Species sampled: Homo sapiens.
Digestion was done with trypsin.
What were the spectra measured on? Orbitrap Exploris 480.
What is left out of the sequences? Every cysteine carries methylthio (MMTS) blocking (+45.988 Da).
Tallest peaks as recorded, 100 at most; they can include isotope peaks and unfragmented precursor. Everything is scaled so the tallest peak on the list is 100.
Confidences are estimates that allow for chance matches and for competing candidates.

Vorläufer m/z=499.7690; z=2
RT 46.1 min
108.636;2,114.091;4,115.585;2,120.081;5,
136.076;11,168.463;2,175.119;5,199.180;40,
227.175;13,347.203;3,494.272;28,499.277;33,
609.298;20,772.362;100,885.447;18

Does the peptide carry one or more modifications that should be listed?
The answer is no.

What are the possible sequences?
{"ILYDFTAR": "almost certain"}

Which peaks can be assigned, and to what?
y1 175.119
y3 347.203
y4 494.272
y5 609.298
y6 772.362
y7 885.447
b2 227.175
a2 199.180
F immonium 120.081
Y immonium 136.076

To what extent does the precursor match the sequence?
The error is +0.2 ppm, given a calculated m/z of 499.7689.

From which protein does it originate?
Epidermal growth factor receptor kinase substrate 8-like protein 2 (EPS8L2, Q9H6S3), residues 499 to 506.